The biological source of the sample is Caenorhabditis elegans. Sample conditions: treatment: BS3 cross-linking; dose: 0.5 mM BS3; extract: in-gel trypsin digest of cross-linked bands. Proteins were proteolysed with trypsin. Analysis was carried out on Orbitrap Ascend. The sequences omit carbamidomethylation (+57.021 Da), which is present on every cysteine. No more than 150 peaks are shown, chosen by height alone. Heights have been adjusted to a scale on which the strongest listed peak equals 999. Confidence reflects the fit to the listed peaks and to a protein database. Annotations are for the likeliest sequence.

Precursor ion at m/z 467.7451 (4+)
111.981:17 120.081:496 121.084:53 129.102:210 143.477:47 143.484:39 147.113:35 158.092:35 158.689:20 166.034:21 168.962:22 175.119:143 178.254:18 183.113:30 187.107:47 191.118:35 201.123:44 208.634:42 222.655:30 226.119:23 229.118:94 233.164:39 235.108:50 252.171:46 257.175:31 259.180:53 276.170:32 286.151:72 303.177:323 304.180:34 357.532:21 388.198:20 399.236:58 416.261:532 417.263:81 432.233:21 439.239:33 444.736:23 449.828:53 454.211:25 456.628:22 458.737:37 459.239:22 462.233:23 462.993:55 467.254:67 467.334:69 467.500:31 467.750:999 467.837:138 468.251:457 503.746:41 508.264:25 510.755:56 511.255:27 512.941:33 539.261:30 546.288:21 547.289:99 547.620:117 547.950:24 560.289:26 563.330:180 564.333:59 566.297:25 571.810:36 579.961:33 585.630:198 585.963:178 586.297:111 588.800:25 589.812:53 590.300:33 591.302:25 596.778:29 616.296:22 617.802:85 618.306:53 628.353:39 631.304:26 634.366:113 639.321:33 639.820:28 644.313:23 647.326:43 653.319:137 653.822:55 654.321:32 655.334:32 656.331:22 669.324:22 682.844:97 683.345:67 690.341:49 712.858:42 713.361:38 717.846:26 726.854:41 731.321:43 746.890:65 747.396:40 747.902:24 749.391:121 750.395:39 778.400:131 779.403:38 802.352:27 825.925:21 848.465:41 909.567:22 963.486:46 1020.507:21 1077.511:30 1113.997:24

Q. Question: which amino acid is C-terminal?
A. R (arginine).

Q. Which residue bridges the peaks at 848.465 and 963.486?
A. Peak-to-peak difference 115.021; matches aspartate (D), residue mass 115.027.

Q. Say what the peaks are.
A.
120.081 → immonium F
121.084 → immonium F iso1
158.092 → y1-17
175.119 → y1
201.123 → a2
208.634 → y3^2
229.118 → b2
276.170 → int. FK
286.151 → y2-17
303.177 → y2
304.180 → y2 iso1
399.236 → y3-17
416.261 → y3
417.263 → y3 iso1
462.233 → int. DFKA
510.755 → b9^2
511.255 → b9^2 iso1
547.289 → y14^3
547.620 → y14^3 iso1
547.950 → y14^3 iso2
560.289 → b10^2
563.330 → y4
564.333 → y4 iso1
585.630 → y15^3
585.963 → y15^3 iso1
586.297 → y15^3 iso2
589.812 → y10^2
617.802 → b11^2
618.306 → b11^2 iso1
634.366 → y5
644.313 → b12-18^2
647.326 → y11^2
653.319 → b12^2
653.822 → b12^2 iso1
654.321 → b12^2 iso2
682.844 → y12^2
683.345 → y12^2 iso1
690.341 → b6
717.846 → b13-18^2
726.854 → b13^2
746.890 → y13^2
747.396 → y13^2 iso1
747.902 → y13^2 iso2
749.391 → y6
750.395 → y6 iso1
848.465 → y7
963.486 → y8
1020.507 → b9

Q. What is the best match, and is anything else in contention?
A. IDFKAN(+0.98)SKDVDAFLQR
Reliability: 0.99

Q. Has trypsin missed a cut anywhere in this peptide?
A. 2 left uncut: after K4 and K8.